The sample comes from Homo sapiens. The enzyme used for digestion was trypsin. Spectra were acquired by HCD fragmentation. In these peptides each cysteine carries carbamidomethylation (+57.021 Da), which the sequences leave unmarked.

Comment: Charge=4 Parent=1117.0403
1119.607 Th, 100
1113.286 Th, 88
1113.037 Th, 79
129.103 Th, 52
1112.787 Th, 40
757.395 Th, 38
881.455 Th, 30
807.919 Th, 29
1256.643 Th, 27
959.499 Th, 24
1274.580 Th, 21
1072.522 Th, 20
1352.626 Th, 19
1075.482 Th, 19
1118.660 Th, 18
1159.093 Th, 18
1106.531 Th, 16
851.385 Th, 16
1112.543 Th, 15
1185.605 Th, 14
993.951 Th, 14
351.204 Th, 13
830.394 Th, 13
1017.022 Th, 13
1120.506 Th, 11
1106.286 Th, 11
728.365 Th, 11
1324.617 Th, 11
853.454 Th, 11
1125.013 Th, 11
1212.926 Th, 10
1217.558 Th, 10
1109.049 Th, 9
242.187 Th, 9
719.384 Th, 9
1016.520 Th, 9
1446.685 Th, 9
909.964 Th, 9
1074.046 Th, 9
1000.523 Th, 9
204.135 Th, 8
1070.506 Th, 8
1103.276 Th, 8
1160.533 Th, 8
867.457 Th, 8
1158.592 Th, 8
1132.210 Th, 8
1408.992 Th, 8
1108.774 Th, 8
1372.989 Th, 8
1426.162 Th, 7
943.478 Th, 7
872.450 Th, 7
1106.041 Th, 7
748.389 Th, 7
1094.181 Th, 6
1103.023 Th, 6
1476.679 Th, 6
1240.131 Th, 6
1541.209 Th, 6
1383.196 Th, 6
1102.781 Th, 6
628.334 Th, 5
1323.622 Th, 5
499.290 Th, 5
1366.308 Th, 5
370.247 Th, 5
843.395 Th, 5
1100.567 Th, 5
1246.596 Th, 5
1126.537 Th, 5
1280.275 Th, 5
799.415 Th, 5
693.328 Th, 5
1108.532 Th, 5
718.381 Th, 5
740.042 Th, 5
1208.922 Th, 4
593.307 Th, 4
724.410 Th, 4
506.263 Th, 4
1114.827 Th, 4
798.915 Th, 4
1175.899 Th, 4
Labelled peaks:
* 129.103 = y1-H2O
* 204.135 = y2
* 242.187 = b2
* 351.204 = y3
* 370.247 = b3
* 499.290 = b4
* 506.263 = internal-KETF
* 593.307 = b10++
* 628.334 = b5
* 693.328 = y12++
* 728.365 = y6
* 748.389 = b13-H2O++
* 757.395 = b13++
* 798.915 = b14-H2O++
* 799.415 = b14-H2O++ iso1
* 807.919 = b14++
* 830.394 = b7
* 843.395 = y7
* 851.385 = y15++
* 872.450 = b15-H2O++
* 881.455 = b15++
* 909.964 = b16++
* 943.478 = b8
* 959.499 = b17++
* 993.951 = y18++
* 1016.520 = b18++
* 1017.022 = b18++ iso1
* 1070.506 = y29+++
* 1072.522 = b9
* 1075.482 = y19++
* 1094.181 = y30+++
* 1112.543 = prec-H2O++++
* 1112.787 = prec-NH3++++
* 1113.037 = prec-NH3++++ iso1
* 1113.286 = prec-NH3++++ iso2
* 1125.013 = y20++
* 1158.592 = b21++
* 1159.093 = b21++ iso1
* 1160.533 = y21++
* 1185.605 = b10
* 1217.558 = y22++
* 1240.131 = b22++
* 1246.596 = b34+++
* 1256.643 = b11
* 1274.580 = y23++
* 1352.626 = y25++
* 1426.162 = y26++
* 1476.679 = y27++
* 1541.209 = y28++
Proposed sequence: KLQEESDLELAKETFGVNNAVYGIDAMNPSSRDDFTEFGK
Match confidence: almost certain, 99%
Molecular formula: C194H298N50O69S
Monoisotopic mass: 4464.1067 Da
Error: +5.7 ppm
Cleavages seen: 26 of 39
From protein: Eukaryotic translation initiation factor 3 subunit J (EIF3J, O75822)
Location: 122-161
Measured neutral mass: 4464.132 Da
Stretches of unproven order: K1-L2, S6-D7, G23-D25, A26-N28, P29-D33, F35-E37, G39-K40